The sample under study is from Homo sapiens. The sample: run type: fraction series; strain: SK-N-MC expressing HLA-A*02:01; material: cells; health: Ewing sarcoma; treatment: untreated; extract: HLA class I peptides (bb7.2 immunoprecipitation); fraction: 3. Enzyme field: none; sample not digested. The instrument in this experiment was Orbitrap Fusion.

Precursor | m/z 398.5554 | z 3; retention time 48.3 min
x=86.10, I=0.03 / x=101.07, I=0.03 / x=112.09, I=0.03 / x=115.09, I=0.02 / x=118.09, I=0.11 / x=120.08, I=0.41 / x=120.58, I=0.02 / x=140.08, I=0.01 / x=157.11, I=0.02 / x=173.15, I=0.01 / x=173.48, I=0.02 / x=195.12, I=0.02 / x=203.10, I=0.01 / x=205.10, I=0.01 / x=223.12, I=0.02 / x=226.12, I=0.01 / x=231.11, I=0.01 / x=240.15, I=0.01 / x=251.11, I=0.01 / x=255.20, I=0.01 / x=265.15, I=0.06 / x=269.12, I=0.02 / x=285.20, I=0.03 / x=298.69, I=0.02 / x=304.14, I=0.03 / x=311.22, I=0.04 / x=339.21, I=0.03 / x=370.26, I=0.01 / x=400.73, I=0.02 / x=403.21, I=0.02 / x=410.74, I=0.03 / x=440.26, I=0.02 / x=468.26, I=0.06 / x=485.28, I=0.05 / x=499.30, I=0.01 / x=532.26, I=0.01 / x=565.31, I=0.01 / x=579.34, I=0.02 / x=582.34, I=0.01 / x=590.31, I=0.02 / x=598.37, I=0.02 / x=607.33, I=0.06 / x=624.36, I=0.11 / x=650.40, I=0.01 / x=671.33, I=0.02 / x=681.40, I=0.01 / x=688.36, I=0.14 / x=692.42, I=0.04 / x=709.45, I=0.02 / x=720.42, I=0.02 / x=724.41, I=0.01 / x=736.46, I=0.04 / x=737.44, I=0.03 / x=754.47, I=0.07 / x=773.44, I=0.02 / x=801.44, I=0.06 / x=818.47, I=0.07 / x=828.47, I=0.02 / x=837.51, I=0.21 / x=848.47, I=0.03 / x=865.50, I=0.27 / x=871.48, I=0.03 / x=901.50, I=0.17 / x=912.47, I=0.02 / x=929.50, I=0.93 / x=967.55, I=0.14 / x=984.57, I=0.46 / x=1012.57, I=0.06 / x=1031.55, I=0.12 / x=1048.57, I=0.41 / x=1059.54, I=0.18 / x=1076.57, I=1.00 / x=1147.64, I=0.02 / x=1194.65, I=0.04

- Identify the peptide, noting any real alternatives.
  RM[Oxidation]VERIQFV
ID confidence: 0.99
Not ruled out: -

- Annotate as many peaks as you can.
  {"86.10": "L/I immonium", "101.07": "Q immonium", "112.09": "R-NH3 immonium", "118.09": "y1", "120.08": "F immonium", "240.15": "b2-CH4SO", "265.15": "y2", "304.14": "b2", "339.21": "b3-CH4SO", "403.21": "b3", "468.26": "b4-CH4SO", "532.26": "b4", "624.36": "b5-CH4SO", "671.33": "b5-NH3", "688.36": "b5", "737.44": "b6-CH4SO", "773.44": "a6", "801.44": "b6", "865.50": "b7-CH4SO", "901.50": "a7", "912.47": "b7-NH3", "929.50": "b7", "1012.57": "b8-CH4SO", "1048.57": "a8", "1059.54": "b8-NH3", "1076.57": "b8"}

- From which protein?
  A-kinase anchor protein 8-like (AKAP8L, Q9ULX6), residues 382 to 390.

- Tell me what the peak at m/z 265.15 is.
  You are looking at y2 at m/z 265.15, which corresponds to the last 2 residues (FV), charge 1+.